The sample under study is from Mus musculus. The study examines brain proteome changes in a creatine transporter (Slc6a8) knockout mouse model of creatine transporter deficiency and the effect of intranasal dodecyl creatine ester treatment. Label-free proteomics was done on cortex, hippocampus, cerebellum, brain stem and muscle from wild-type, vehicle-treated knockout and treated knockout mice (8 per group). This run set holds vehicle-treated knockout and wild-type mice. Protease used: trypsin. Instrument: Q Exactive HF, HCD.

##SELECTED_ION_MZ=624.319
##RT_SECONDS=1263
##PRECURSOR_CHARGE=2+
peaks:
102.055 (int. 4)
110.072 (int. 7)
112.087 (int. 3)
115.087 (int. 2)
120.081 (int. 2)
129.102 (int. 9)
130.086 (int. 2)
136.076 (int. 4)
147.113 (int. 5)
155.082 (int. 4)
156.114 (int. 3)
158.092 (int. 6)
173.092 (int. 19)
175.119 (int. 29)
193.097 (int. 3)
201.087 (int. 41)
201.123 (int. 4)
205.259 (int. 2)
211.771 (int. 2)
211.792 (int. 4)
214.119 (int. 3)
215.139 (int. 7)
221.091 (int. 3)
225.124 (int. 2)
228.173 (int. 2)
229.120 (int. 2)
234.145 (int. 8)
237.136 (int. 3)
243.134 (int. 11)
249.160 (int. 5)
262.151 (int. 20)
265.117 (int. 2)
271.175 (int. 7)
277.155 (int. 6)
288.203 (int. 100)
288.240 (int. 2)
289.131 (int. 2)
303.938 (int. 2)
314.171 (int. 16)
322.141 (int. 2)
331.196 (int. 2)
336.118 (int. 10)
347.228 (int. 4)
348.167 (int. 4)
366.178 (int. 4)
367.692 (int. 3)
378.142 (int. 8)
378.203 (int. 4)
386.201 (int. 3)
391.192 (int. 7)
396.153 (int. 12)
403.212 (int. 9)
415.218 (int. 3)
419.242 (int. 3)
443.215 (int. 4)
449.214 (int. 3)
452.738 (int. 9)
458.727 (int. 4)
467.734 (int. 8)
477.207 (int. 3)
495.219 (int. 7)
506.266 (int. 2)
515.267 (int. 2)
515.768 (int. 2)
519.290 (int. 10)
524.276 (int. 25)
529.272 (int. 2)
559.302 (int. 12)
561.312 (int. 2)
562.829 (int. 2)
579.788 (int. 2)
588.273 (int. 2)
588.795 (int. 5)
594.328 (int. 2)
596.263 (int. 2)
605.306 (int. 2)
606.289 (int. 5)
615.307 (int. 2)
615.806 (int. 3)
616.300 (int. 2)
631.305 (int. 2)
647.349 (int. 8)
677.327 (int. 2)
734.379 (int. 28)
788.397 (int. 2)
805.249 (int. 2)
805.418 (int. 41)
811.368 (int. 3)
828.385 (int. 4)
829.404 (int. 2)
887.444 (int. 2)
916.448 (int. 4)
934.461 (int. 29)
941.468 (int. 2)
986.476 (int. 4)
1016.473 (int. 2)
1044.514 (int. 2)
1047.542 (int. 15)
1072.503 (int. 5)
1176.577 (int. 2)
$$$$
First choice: AELEASQKESR, probability 0.99
Chemical formula: C50H86N16O21
Calculated monoisotopic mass: 1246.6153 Da
Bond coverage: 10 of 10
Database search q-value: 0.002
Measured neutral mass: 1246.623 Da
Stretches of unproven order: none
Annotation: immonium E 102.06; immonium R-NH3 112.09; y1-NH3 158.09; a2 173.09; y1 175.12; b2 201.09; EL-CO internal 215.14; EL-H2O internal 225.12; EL internal 243.13; y2 262.15; b3 314.17; y6++ 367.69; QKE internal 386.20; y3 391.19; y7++ 403.21; a4 415.22; b4 443.22; y8-H2O++ 458.73; y8++ 467.73; y9-H2O++ 515.27; y9-H2O++ isotope 515.77; y4 519.29; y9++ 524.28; y10-H2O++ 579.79; y10++ 588.80; p-H2O++ 615.31; p-NH3++ 615.81; y5 647.35; y6 734.38; y7-NH3 788.40; y7 805.42; y8-H2O 916.45; y8 934.46; b9 986.48; y9 1047.54; y10 1176.58